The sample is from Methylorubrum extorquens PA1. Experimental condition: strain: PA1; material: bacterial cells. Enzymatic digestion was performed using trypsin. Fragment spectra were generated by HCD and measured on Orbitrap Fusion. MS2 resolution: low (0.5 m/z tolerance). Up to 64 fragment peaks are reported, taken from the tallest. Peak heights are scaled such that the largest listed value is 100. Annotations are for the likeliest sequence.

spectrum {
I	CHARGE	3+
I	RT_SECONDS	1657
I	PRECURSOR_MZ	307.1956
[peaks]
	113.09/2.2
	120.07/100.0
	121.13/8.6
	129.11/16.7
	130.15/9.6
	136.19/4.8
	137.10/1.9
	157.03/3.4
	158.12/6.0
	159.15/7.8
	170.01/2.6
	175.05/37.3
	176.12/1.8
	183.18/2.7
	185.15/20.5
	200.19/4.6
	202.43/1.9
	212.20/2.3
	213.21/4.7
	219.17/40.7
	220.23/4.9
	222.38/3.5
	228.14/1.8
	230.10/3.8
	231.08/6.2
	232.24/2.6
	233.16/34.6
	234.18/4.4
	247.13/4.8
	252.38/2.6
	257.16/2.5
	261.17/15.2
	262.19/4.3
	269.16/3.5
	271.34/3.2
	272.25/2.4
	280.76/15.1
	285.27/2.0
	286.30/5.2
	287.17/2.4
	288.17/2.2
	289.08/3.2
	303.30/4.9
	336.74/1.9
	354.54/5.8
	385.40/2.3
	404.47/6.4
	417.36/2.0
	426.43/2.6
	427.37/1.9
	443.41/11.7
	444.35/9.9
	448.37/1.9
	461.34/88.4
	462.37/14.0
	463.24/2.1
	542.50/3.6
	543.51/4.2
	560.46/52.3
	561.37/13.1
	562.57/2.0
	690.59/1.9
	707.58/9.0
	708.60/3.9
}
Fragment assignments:
| m/z | ion |
|---|---|
| 120.07 | imm F |
| 175.05 | y1 |
| 185.15 | a2 |
| 213.21 | b2 |
| 280.76 | y5++ |
| 303.30 | y2 |
| 354.54 | y6++ |
| 404.47 | y3 |
| 443.41 | y4-H2O |
| 461.34 | y4 |
| 462.37 | y4 isotope |
| 560.46 | y5 |
| 561.37 | y5 isotope |
| 707.58 | y6 |
| 708.60 | y6 isotope |
Likeliest peptide: VLFVGTKR - 0.99
Modifications: none
Chemical formula: C43H74N12O10
Calculated monoisotopic mass: 918.5651 Da
Precursor error: -0.1 ppm
Matched intensity: 59%
Cleavages seen: 6 of 7
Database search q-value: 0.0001
Source protein: Small ribosomal subunit protein uS2 (rpsB, A9W4G3)
Stretches of unproven order: V1-L2